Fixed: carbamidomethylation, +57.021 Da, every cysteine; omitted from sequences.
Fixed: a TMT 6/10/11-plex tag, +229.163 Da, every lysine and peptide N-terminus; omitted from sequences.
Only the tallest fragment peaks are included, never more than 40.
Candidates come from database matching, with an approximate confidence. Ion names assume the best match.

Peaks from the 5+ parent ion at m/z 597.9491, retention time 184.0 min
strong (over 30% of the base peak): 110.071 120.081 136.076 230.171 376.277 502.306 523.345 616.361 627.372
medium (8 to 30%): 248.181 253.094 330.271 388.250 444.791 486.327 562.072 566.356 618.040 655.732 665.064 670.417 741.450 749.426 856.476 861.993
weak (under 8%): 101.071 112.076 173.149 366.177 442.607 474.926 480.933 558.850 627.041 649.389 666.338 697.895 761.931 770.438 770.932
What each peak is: 376.28: y1 +K; 523.35: y2 +F; 670.42: y3 +F; 741.45: y4 +A; 856.48: y5 +D; 388.25: b3(2+) +MGK; 444.79: b4(2+) +I; 502.31: b5(2+) +D; 558.85: b6(2+) +I; 616.36: b7(2+) +D; 697.90: b8(2+) +Y; 761.93: b9(2+) +Q; 627.37: b10(3+) +K; 665.06: b11(3+) +L; 253.09: int. HD; 366.18: int. LHD; 486.33: int. QK; 649.39: int. YQK; 101.07: imm. Q; 110.07: imm. H; 120.08: imm. F; 136.08: imm. Y; 230.17: cleaved tag
Leading candidate: MGKIDIDYQKLHDAFFK [confident, 99%]
Modifications: only the fixed ones
Chemical formula: C128[13C]16H225N27[15N]4O34S
Precursor mass error: +4.1 ppm
Matched intensity: 81%
Source protein: Splicing factor 3B subunit 2 (Sf3b2, Q3UJB0)
Residues: 544-560
Organism: Mus musculus
Precursor neutral mass: 2984.709 Da
Residues whose order the peaks leave open: M1-K3

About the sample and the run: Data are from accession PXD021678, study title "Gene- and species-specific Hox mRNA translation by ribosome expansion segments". Sample species: Mus musculus. Conditions of this sample: strain: C3H/10T1/2; material: cell lysate; extract: 4xS1m aptamer RNA pulldown, RNase A eluate. The digestion used trypsin. The mass spectrometer used was LTQ Orbitrap Elite, with HCD as the fragmentation method.